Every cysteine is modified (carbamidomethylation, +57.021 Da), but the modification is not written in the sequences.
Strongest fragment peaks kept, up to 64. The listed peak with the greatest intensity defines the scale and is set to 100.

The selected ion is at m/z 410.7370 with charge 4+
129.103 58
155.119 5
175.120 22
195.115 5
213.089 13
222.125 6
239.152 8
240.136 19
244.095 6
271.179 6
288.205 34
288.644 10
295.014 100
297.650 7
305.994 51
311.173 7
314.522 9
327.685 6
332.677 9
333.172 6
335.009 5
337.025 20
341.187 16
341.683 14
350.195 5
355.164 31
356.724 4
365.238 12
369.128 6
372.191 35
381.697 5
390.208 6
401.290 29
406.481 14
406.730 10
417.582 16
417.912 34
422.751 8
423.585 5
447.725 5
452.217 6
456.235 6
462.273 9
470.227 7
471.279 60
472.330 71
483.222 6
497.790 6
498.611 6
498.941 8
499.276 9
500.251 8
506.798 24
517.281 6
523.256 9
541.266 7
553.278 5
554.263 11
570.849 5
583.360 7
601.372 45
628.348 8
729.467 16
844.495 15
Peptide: KQDQKAPDKEAILR
How sure: almost certain
Formula: C70H122N22O23 | Theoretical neutral mass: 1638.9053 Da | Mass error: +8.3 ppm | Explained intensity: 59% | Protein match: Ubiquitin-associated domain-containing protein 1 (UBAC1, Q9BSL1) | Residues whose order the peaks leave open: K1-D3
Peak labels:
175.12	y1
213.09	int. PD
239.15	b2-H2O
240.14	b2-NH3
244.10	int. QD
271.18	y2-NH3
288.21	y2
314.52	y8^3+
341.19	b6-H2O^2+
341.68	b6-NH3^2+
350.20	b6^2+
355.16	b3-NH3
356.72	y6-NH3^2+
365.24	y6^2+
372.19	b3
390.21	b10^3+
401.29	y3
406.48	parent-NH3^4+
406.73	parent-NH3^4+ isotope
422.75	y7^2+
423.59	y11^3+
447.73	b8-NH3^2+
456.24	b8^2+
462.27	y8-H2O^2+
470.23	int. PDKE
471.28	y8^2+
472.33	y4
483.22	b4-NH3
497.79	y9-H2O^2+
500.25	b4
506.80	y9^2+
541.27	int. PDKEA
570.85	y10^2+
583.36	y5-H2O
601.37	y5
628.35	b5
729.47	y6
844.50	y7

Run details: The sample is from Homo sapiens. Digest: trypsin. These are HCD spectra.